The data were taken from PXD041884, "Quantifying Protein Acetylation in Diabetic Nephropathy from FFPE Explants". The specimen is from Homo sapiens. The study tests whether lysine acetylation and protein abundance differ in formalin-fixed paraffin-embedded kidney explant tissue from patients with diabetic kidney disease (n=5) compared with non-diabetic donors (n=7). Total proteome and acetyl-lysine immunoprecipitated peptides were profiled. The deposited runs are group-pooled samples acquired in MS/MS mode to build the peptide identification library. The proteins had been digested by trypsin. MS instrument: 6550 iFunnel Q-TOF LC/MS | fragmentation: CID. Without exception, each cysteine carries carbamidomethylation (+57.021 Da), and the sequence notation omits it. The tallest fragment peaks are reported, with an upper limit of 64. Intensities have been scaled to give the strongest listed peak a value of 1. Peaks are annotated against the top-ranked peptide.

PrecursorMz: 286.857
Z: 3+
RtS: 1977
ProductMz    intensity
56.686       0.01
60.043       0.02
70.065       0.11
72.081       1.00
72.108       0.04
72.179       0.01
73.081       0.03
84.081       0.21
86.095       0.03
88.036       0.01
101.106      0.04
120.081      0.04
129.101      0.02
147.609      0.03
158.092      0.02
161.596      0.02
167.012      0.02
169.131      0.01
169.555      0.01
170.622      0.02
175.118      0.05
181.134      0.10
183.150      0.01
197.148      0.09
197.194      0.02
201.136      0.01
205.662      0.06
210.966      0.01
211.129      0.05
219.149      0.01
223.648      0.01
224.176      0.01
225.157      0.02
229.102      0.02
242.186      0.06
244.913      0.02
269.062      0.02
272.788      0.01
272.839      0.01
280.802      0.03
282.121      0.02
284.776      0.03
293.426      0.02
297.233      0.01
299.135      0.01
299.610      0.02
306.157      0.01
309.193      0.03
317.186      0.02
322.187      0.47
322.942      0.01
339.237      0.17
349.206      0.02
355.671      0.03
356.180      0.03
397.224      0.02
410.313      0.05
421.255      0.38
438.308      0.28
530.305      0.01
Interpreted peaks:
- Imm-P, 70.07
- Imm-V, 72.08
- Imm-K-NH3, 84.08
- Imm-L/I, 86.10
- a_1, 101.11
- Imm-F, 120.08
- y_1-NH3, 158.09
- y_2²⁺, 161.60
- y_1, 175.12
- y_3²⁺, 211.13
- b_2-H2O, 224.18
- b_2-NH3, 225.16
- b_2, 242.19
- y_5²⁺, 309.19
- y_2, 322.19
- b_3, 339.24
- a_4, 410.31
- y_3, 421.26
- b_4, 438.31
Peptide call: KIPVVFR
Est. probability: 0.95
Chemical formula: C42H71N11O8
Explained intensity: 77%
Backbone bonds with an ion: 5 of 6
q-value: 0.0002
Observed mass: 857.549 Da